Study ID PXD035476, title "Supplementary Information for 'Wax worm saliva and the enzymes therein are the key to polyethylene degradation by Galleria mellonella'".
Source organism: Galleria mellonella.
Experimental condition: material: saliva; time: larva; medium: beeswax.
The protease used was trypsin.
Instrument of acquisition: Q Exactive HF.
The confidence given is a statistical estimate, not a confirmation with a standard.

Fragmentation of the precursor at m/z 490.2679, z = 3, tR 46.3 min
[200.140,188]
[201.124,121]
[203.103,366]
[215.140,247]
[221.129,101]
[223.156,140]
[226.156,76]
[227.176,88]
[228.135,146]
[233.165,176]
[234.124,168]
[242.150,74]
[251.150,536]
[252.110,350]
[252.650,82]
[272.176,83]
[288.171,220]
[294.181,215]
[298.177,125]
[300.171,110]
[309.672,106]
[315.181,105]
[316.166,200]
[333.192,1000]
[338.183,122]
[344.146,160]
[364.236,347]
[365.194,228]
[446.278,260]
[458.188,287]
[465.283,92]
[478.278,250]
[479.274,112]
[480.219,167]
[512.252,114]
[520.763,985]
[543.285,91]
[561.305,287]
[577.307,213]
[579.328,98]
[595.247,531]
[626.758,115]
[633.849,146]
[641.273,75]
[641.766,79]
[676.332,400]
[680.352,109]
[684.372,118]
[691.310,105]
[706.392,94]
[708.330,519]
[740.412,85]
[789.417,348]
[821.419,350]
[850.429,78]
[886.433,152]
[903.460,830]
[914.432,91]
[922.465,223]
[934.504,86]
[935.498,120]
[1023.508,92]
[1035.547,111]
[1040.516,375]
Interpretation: TTLLHNIDDIWK
Probability correct: 0.99
Modifications: none | Molecular formula: C67H105N17O20 | Calculated monoisotopic mass: 1467.7722 Da | Precursor error: +6.6 ppm | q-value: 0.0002 | From protein: Arylsulfatase B (LOC113523315, A0A6J1X647) | Taxon: Galleria mellonella
Peak identities: y2 = 333.192 | y3 = 446.278 | y4 = 561.305 | y5 = 676.332 | y6 = 789.417 | y7 = 903.460 | y8 = 1040.516 | y8^2 = 520.763 | y9^2 = 577.307 | y10^2 = 633.849 | y11^2 = 684.372 | b2 = 203.103 | b9 = 1023.508 | y2-H2O = 315.181 | y2-NH3 = 316.166 | y7-NH3 = 886.433 | b3-H2O = 298.177 | int. NI-CO = 200.140 | int. TL = 215.140 | int. LH-CO = 223.156 | int. LL = 227.176 | int. NI = 228.135 | int. LH = 251.150 | int. HN = 252.110 | int. IW-CO = 272.176 | int. IW = 300.171 | int. IDD = 344.146 | int. LLH = 364.236 | int. LHN = 365.194 | int. NIDD = 458.188 | int. TLLH = 465.283 | int. LLHN = 478.278 | int. HNID = 480.219